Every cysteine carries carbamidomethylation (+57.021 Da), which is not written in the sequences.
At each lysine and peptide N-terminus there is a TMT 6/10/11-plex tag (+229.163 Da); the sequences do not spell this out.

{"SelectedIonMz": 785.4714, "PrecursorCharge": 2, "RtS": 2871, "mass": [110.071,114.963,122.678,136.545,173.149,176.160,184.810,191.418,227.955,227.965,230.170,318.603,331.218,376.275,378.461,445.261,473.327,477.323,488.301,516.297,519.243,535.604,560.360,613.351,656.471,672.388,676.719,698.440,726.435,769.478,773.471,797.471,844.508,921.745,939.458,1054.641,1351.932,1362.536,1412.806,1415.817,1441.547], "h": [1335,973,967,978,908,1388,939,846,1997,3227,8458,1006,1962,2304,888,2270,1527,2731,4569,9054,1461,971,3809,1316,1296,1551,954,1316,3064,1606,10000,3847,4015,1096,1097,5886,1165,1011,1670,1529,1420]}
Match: TNAPLAPAGATK (confidence 99%)
Modifications: only the fixed ones
Calculated monoisotopic mass: 1568.9292 Da
Mass error: -0.6 ppm
Matched intensity: 63%
Bond coverage: 8 of 11
From protein: Protein bangles and beads (bnb, P29746)
Species: Drosophila melanogaster
Precursor neutral mass: 1568.928 Da
Residues whose order the peaks leave open: P7-A10
Marked peaks:
773.471 y6
516.297 b3
230.170 tag ion
1054.641 y9
488.301 a3
844.508 y7
797.471 b6
726.435 b5
477.323 y2
376.275 y1
445.261 b2
331.218 b1
769.478 a6
613.351 b4
698.440 a5

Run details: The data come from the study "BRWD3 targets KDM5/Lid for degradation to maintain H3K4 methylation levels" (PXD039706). The biological material was derived from Drosophila melanogaster. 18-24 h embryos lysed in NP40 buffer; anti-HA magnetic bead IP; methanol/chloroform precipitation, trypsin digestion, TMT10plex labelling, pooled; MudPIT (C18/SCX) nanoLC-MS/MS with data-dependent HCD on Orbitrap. Experimental condition: material: embryos; time: 18-24 h after egg laying; extract: anti-HA immunoprecipitation; mixed conditions: BRWD3-HA IP and Oregon-R control IP, 3 replicates each. Digested with trypsin. Tandem mass spectra were obtained on Orbitrap Fusion by means of HCD fragmentation.